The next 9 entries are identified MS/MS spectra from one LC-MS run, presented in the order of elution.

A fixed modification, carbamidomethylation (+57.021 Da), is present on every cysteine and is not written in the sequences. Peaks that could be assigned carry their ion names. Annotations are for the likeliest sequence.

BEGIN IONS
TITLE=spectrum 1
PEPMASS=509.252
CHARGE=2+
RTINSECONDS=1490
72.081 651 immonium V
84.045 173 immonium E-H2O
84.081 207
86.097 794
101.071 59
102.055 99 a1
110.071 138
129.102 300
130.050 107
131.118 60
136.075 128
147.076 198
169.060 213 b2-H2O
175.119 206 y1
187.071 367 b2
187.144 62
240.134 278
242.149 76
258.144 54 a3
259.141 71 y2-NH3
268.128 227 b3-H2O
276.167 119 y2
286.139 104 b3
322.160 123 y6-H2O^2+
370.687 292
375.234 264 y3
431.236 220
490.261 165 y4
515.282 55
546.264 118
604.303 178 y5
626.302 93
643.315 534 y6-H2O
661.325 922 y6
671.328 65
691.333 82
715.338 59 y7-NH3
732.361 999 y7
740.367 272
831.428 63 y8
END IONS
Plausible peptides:
- EGVAGNDVTR - confident, 99%
Share of listed intensity explained: 61%; Neutral mass: 1016.489 Da; Residues the ladder does not order: E1-G2

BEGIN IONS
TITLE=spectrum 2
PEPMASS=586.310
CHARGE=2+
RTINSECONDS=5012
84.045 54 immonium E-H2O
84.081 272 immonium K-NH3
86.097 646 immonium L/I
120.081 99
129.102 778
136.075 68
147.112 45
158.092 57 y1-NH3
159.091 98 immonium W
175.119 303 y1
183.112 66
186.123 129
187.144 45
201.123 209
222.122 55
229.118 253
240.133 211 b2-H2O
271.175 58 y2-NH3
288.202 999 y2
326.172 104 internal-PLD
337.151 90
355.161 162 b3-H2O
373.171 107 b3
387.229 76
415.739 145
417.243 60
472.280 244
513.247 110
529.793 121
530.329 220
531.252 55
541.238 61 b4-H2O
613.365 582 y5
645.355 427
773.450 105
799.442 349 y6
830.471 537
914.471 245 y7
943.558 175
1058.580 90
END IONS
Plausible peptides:
- EKDWPLDIR - confident, 99%
Share of listed intensity explained: 51%; Neutral mass: 1170.605 Da; Residues the ladder does not order: E1-K2, P5-D7
Further peaks fit a co-eluting peptide: LDLGKDLEIR (2+, m/z 586.34): b2 229.118, y3 417.243, y4 530.329, y5 645.355, y6 773.450, y7 830.471, y8 943.558, y9 1058.580

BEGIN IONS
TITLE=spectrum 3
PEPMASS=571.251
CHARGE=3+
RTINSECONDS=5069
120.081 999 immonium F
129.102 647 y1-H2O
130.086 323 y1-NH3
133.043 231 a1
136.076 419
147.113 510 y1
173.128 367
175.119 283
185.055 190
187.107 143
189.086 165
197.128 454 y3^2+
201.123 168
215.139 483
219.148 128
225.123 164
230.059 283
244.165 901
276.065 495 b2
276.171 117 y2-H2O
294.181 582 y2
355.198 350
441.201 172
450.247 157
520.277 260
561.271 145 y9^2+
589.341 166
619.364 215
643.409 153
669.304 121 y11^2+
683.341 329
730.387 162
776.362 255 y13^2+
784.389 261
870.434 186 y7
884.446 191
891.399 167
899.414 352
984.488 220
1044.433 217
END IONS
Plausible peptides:
- CDVTDHNSFENVFK - confident, 99%
Share of listed intensity explained: 42%; Neutral mass: 1710.731 Da; Residues the ladder does not order: T4-D5, H6-N7, S8-N11

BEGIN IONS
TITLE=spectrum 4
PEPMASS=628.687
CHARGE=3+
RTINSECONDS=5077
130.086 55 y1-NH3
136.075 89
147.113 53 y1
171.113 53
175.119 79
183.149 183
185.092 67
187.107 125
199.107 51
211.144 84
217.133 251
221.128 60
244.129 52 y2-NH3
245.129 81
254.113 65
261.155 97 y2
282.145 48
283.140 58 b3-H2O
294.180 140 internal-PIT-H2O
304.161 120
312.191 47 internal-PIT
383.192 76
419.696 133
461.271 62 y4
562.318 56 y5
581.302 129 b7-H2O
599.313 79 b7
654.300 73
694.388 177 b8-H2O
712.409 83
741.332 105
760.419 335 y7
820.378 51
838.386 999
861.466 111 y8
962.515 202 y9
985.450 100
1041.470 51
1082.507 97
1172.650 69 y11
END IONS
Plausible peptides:
- QATLGAGLPITTPTTTVNK - confident, 99%
Share of listed intensity explained: 36%; Neutral mass: 1883.039 Da; Residues the ladder does not order: Q1-G7, P9-I10, P13-T14, T16-V17

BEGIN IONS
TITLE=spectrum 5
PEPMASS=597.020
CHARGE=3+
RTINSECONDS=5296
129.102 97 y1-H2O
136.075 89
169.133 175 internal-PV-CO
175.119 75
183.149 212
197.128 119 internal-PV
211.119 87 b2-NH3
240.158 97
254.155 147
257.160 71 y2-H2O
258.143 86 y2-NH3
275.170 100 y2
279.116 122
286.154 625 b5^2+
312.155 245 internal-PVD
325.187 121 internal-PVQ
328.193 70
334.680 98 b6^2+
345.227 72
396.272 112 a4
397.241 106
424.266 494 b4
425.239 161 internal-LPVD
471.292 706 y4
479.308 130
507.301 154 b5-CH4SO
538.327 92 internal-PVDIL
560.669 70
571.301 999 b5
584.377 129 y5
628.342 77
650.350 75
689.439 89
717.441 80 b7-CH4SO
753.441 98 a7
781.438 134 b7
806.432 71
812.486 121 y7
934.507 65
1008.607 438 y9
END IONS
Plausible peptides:
- ARPVM[Oxidation]PLPVDILPVQK - confident, 99%
Share of listed intensity explained: 78%; Neutral mass: 1788.038 Da; Residues the ladder does not order: A1-V4, P8-V9, D10-I11, P13-V14, Q15-K16

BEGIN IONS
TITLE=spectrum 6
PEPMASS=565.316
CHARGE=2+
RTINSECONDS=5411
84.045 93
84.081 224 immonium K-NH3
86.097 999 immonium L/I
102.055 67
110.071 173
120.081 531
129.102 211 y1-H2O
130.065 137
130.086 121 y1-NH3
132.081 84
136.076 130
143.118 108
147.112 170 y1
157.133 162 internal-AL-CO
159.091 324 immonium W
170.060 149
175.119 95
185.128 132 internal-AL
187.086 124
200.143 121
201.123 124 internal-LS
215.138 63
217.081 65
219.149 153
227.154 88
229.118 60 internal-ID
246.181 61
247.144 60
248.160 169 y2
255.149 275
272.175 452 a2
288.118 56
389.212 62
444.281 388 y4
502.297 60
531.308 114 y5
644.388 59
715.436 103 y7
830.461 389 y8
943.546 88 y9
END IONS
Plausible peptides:
- WIDALSPVTK - confident, 99%
Share of listed intensity explained: 60%; Neutral mass: 1128.617 Da; Residues the ladder does not order: A4-L5, P7-V8

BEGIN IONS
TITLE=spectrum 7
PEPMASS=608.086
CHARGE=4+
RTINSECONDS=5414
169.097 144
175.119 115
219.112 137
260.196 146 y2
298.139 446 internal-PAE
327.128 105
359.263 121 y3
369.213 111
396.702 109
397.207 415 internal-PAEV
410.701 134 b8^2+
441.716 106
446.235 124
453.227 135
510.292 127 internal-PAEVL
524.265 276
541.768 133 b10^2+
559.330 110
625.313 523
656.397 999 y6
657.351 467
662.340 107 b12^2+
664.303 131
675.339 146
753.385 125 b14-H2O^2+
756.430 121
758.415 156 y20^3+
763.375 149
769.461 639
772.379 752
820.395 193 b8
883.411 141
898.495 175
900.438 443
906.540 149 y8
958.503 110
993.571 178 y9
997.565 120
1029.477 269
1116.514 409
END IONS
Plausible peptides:
- GVGPEKDHVYLQLSHLPAEVLK - probable, 90%
Share of listed intensity explained: 36%; Neutral mass: 2428.315 Da; Residues the ladder does not order: G1-V2, G3-H8, V9-Y10, L11-Q12, H15-L16, P17-E19, L21-K22

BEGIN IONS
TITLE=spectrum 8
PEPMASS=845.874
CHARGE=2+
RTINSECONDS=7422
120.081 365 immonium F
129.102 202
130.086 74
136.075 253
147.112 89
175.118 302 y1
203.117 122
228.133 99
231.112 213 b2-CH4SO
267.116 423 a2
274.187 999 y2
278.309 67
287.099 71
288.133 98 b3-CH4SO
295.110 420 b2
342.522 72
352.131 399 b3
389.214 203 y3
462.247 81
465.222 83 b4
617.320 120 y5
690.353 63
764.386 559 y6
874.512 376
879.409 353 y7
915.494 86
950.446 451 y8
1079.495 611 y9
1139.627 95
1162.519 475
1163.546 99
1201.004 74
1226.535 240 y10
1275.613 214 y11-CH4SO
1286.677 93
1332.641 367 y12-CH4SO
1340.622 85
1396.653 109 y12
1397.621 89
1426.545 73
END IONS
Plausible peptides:
- M[Oxidation]FGLM[Oxidation]EADFLDDVR - confident, 99%
Share of listed intensity explained: 70%; Neutral mass: 1689.733 Da; Residues the ladder does not order: M1-F2, L10-D11

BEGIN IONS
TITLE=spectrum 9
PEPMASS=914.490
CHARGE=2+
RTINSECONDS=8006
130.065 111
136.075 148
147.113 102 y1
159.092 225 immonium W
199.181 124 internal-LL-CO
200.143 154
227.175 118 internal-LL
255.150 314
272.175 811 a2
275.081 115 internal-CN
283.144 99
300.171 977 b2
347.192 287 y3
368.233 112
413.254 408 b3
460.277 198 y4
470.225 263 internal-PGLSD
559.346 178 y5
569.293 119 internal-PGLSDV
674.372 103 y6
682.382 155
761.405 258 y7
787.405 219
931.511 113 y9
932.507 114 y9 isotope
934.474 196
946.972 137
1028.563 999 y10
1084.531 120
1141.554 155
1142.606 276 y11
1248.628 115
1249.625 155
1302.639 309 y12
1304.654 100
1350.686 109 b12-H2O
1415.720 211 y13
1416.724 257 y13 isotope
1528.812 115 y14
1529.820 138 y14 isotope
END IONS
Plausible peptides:
- WLLLCNPGLSDVIAEK - confident, 99%
Share of listed intensity explained: 75%; Neutral mass: 1826.965 Da; Residues the ladder does not order: W1-L2, G8-L9, A14-E15

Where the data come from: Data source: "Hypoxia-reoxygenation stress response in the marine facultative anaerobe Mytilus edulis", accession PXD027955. The material is from Mytilus edulis. The sample: material: digestive gland mitochondria; extract: phosphoprotein enrichment; treatment: hypoxia-reoxygenation (10 min anoxia, 15 min reoxygenation). The proteins were cleaved with trypsin. Note that the instrument was Q Exactive.